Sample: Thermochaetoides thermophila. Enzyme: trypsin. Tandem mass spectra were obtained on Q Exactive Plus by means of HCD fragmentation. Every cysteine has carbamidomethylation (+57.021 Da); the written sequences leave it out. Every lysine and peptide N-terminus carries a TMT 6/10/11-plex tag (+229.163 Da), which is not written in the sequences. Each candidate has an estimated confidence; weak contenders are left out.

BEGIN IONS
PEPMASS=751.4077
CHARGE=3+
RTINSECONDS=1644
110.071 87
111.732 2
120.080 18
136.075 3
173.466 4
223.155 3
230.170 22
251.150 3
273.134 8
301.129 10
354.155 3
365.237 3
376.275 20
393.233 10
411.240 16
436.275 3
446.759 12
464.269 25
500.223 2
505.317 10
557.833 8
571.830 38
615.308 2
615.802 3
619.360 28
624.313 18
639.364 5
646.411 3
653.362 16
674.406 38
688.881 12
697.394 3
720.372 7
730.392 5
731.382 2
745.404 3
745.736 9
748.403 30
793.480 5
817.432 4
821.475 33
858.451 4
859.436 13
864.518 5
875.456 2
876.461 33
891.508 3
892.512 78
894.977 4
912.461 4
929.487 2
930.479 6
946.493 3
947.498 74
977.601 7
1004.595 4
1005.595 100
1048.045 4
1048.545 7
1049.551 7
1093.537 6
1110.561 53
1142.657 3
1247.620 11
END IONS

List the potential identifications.
* YAPLFALHYAQENEK (prob. 99%)

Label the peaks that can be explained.
y1 at 376.275, y2 at 505.317, y3 at 619.360, y4 at 748.403, y5 at 876.461, y6 at 947.498, y7 at 1110.561, y8 at 1247.620, y8++ at 624.313, y13++ at 894.977, b1 at 393.233, b2 at 464.269, b4 at 674.406, b5 at 821.475, b6 at 892.512, b7 at 1005.595, b8 at 1142.657, b8++ at 571.830, b9++ at 653.362, b10++ at 688.881, b12++ at 817.432, y4-H2O at 730.392, y4-NH3 at 731.382, y5-H2O at 858.451, y5-NH3 at 859.436, y6-H2O at 929.487, y7-NH3 at 1093.537, y8-H2O++ at 615.308, y8-NH3++ at 615.802, a1 at 365.237, a2 at 436.275, a4 at 646.411, a5 at 793.480, a6 at 864.518, a7 at 977.601, precursor-H2O+++ at 745.404, precursor-NH3+++ at 745.736, LH-CO internal at 223.155, LH internal at 251.150, HY-CO internal at 273.134, HY internal at 301.129, HYAQ internal at 500.223, immonium H at 110.071, immonium F at 120.080, immonium Y at 136.075, tag ion at 230.170

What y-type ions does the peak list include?
y1, y2, y3, y4, y5, y6, y7, y8 and y13.